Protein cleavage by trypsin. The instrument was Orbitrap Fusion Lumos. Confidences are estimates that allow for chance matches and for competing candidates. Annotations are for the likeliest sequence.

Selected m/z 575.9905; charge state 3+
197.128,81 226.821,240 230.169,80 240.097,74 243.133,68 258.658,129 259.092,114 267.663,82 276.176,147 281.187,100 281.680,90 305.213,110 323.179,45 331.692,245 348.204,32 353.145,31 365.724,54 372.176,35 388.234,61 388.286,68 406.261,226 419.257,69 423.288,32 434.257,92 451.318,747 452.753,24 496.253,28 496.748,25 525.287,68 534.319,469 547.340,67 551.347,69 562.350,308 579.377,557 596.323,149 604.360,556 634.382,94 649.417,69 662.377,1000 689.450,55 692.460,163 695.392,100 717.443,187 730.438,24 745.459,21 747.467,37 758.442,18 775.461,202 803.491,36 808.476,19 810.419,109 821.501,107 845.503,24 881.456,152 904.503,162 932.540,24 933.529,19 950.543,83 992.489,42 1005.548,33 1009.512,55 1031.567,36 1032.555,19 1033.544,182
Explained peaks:
y(4): 525.29
y(5) +A: 596.32
y(6) +V: 695.39
y(6)(2+): 348.20
y(7) +D: 810.42
y(8) +A: 881.46
y(9) +Q: 1009.51
b(1) +[TMTpro]-E: 434.26
b(2) +L: 547.34
b(3) +G: 604.36
b(4) +I: 717.44
b(5) +Q: 845.50
b(7) +AD: 1031.57
y(9)-NH3: 992.49
y(9)-H2O(2+): 496.25
y(9)-NH3(2+): 496.75
a(1): 406.26
a(4): 689.45
whole tag: 305.21
Proposed peptide: [TMTpro]-ELGIQADVANVHR (confidence 99%)
Elemental formula: C68[13C]7H125N21[15N]2O23
Monoisotopic mass: 1724.9494 Da
Precursor error: +0.1 ppm
Matched intensity: 25%
Cleavages seen: 9 of 12
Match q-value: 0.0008
Neutral mass: 1724.950 Da
Residues whose order the peaks leave open: N10-R13